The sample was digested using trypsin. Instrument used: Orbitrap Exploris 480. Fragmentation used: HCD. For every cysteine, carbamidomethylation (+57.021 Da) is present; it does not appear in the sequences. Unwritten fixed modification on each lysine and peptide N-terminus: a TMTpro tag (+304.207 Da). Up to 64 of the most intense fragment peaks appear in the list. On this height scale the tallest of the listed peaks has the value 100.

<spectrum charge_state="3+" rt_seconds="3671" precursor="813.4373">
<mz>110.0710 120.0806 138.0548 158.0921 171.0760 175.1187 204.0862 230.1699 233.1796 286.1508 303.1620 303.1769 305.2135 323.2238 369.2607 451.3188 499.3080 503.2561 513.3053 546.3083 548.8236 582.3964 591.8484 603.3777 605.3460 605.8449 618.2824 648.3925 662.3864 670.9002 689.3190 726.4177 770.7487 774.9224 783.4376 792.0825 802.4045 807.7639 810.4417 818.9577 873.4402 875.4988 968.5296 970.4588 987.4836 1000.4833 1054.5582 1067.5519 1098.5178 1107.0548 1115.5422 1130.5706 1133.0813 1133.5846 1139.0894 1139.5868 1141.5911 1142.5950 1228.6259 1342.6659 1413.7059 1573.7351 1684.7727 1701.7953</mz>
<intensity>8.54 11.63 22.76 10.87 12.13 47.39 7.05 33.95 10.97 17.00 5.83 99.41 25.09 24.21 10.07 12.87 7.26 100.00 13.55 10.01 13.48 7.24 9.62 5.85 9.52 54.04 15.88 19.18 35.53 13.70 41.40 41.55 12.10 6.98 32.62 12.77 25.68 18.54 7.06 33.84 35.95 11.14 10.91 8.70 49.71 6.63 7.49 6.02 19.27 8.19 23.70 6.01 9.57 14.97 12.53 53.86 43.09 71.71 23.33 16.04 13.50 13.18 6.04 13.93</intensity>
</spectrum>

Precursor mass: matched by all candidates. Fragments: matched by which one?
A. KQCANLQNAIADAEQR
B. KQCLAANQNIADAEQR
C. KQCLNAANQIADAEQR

Choose A, KQCANLQNAIADAEQR. Matched b and y ions per candidate: 24 for A, 14 for B and 16 for C.

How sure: 99%
Ion assignments:
y1-NH3: 158.09
y1: 175.12
y2-NH3: 286.15
y2: 303.18
whole tag: 305.21
b1 2+: 369.26
y4: 503.26
b3 2+: 513.31
b4 2+: 548.82
b5 2+: 605.84
y5: 618.28
b6 2+: 662.39
y6: 689.32
b7 2+: 726.42
b8-NH3 2+: 774.92
b8 2+: 783.44
y7: 802.40
prec-NH3 3+: 807.76
b9-NH3 2+: 810.44
b9 2+: 818.96
y8: 873.44
b10 2+: 875.50
b12 2+: 968.53
y9-NH3: 970.46
y9: 987.48
y10-NH3: 1098.52
y10: 1115.54
y11: 1228.63
y12: 1342.67
y13: 1413.71
y14: 1573.74
y15-NH3: 1684.77
y15: 1701.80